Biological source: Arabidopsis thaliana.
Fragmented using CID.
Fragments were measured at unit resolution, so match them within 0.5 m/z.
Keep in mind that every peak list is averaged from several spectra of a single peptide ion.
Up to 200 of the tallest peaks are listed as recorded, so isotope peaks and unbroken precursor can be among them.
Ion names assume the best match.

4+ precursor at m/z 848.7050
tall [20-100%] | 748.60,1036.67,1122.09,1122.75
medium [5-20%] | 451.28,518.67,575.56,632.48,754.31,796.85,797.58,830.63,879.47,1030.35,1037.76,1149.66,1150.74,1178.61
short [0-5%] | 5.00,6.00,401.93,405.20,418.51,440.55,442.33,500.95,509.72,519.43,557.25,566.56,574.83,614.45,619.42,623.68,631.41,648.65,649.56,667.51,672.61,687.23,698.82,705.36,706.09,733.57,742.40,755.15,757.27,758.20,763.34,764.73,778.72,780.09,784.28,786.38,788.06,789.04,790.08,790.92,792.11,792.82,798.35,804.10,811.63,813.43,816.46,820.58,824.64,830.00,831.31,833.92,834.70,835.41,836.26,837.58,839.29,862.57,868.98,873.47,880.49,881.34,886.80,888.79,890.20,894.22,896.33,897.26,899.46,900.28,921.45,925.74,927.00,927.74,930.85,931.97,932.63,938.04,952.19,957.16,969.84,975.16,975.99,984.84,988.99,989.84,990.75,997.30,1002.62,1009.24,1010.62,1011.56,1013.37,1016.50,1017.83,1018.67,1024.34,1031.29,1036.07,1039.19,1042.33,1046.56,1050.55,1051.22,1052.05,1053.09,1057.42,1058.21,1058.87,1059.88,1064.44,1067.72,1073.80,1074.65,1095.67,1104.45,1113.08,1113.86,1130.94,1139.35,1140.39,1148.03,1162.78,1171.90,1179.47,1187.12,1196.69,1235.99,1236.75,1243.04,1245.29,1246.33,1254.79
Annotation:
y1 +K(+304.21): 451.28
y4 +DSY: 816.46
y5 +G: 873.47
y13++: 931.97
y16++ +SPV: 1073.80
y17++ +P: 1122.09
y18++ +L: 1178.61
b3 +(+304.21)-LTI: 632.48
b4 +T: 733.57
b7 +STD: 1036.67
b8 +L: 1149.66
b8++: 575.56
b7 iso1: 1037.76
b8 iso1: 1150.74
Rank 1: (+304.21)-LTITSTDLPSPVQTFELEIEGDSYK(+304.21) (confidence 99%)
Backbone bonds with an ion: 9 of 24
Protein: Alpha-glucan water dikinase 1, chloroplastic (GWD1, Q9SAC6)
Order taken from the database: L1-I3, S5-D7, S10-V12, Q13-E20, D22-Y24